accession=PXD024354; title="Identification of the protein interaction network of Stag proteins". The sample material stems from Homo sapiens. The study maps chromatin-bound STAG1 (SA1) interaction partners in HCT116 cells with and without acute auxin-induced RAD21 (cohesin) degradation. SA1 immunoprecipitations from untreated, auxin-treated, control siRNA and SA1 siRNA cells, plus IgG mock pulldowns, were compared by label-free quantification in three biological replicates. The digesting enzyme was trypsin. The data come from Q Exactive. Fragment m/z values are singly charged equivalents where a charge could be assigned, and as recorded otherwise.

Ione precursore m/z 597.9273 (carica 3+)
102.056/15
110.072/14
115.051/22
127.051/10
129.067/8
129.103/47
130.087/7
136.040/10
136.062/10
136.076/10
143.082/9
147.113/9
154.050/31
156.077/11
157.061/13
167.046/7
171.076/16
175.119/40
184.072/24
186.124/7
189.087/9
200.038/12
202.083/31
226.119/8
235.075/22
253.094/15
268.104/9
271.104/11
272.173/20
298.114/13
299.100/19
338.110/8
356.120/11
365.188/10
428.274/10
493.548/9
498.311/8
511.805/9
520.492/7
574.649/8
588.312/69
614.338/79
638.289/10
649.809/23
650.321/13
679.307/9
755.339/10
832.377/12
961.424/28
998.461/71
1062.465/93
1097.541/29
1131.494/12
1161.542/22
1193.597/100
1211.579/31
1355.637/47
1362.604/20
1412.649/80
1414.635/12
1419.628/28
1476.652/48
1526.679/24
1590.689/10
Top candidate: GGSNGGSNVGM[+15.9949]EDGERPR
Assignment confidence: secure
Competing matches: n/a
Modified residues: oxidation on M11; Molecular formula: C67H110N26O30S; Theoretical neutral mass: 1790.7602 Da; Precursor error: -0.1 ppm; Matched intensity: 54%; Bond coverage: 13 of 17; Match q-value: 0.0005; Protein: Protein PRRC2A (PRRC2A, P48634); Protein positions: 1224-1241; Species: Homo sapiens; Measured neutral mass: 1790.760 Da
Fragment annotation: 102.056 imm E, 115.051 b2, 175.119 y1, 184.072 b3-H2O, 202.083 b3, 272.173 y2, 298.114 b4-H2O, 299.100 b4-NH3, 356.120 b5-NH3, 365.188 y6++, 428.274 y3, 614.338 y5, 638.289 y11++, 998.461 y9-CH4SO, 1062.465 y9, 1097.541 y10-CH4SO, 1161.542 y10, 1211.579 y11-CH4SO, 1355.637 y13-CH4SO, 1362.604 y12, 1412.649 y14-CH4SO, 1419.628 y13, 1476.652 y14, 1590.689 y15